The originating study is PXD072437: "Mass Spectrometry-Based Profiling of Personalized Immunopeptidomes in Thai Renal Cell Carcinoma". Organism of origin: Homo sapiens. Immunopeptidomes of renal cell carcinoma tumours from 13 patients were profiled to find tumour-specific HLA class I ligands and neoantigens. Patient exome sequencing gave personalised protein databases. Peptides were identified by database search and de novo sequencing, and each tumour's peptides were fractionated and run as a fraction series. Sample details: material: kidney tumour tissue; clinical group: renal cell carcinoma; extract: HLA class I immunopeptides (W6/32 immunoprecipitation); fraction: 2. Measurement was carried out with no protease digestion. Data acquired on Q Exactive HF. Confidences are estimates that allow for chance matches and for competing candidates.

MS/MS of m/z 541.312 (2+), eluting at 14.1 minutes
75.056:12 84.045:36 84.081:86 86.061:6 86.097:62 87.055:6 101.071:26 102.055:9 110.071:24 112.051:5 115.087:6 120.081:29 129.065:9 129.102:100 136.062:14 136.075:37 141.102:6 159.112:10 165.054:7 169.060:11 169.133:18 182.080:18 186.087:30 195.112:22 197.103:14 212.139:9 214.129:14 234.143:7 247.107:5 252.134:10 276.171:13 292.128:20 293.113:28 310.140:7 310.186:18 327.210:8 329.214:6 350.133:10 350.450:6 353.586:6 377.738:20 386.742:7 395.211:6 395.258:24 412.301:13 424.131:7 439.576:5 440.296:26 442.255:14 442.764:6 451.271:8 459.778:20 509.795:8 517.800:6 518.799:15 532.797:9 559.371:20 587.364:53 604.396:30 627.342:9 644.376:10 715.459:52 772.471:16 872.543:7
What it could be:
1. GRLIFKGQY (0.99)
Mods: none; Monoisotopic mass: 1080.6080 Da; From protein: Histone-lysine N-methyltransferase SETD7 (SETD7, Q8WTS6); Residues: 102-110; Organism: Homo sapiens; Measured neutral mass: 1080.609 Da; Order not fixed by the main ion series: G1-R2
Annotation: y1 (182.080); y2 (310.140); b2 (214.129); b3 (327.210); b4 (440.296); b5 (587.364); b6 (715.459); b7(2+) (386.742); y2-H2O (292.128); y2-NH3 (293.113); y3-NH3 (350.133); b2-NH3 (197.103); b3-NH3 (310.186); b4-NH3(2+) (212.139); b7-H2O(2+) (377.738); b8-NH3(2+) (442.255); a4 (412.301); a5 (559.371); p-NH3(2+) (532.797); imm(Q-NH3) (84.045); imm(K-NH3) (84.081); imm(L/I) (86.097); imm(Q) (101.071); imm(F) (120.081); imm(Y) (136.075)